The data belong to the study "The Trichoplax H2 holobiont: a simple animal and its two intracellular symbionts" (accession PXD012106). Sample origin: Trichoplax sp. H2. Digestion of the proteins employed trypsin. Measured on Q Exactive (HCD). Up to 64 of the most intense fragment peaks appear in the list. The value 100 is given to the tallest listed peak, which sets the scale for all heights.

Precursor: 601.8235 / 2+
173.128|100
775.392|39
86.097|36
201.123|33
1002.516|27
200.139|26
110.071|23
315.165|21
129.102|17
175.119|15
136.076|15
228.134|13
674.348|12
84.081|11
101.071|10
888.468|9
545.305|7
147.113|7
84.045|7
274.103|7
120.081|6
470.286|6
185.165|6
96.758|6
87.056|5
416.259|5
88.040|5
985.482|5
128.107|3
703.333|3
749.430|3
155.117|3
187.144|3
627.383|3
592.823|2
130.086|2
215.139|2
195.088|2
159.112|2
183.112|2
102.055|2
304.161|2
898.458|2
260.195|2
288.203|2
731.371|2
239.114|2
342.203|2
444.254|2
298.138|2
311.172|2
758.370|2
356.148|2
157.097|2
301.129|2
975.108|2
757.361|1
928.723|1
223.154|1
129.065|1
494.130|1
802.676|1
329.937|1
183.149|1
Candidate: TVNLTEEQIR
Confidence: almost certain
Modifications: none
Theoretical neutral mass: 1201.6303 Da
Precursor mass error: +1.8 ppm
Matched intensity: 71%
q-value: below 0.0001
Protein match: Serine/threonine-protein phosphatase (TRIADDRAFT_27087, B3RZ51)
Protein positions: 25-34
Order taken from the database: T1-V2
Peak annotations: 84.045 is imm(E-H2O), 86.097 is imm(L/I), 87.056 is imm(N), 101.071 is imm(Q), 102.055 is imm(E), 173.128 is a(2), 175.119 is y(1), 183.112 is b(2)-H2O, 187.144 is LT-CO internal, 200.139 is NL-CO internal, 201.123 is b(2), 215.139 is LT internal, 228.134 is NL internal, 288.203 is y(2), 298.138 is b(3)-NH3, 315.165 is b(3), 416.259 is y(3), 545.305 is y(4), 592.823 is precursor-H2O++, 674.348 is y(5), 758.370 is y(6)-NH3, 775.392 is y(6), 888.468 is y(7), 985.482 is y(8)-NH3, 1002.516 is y(8)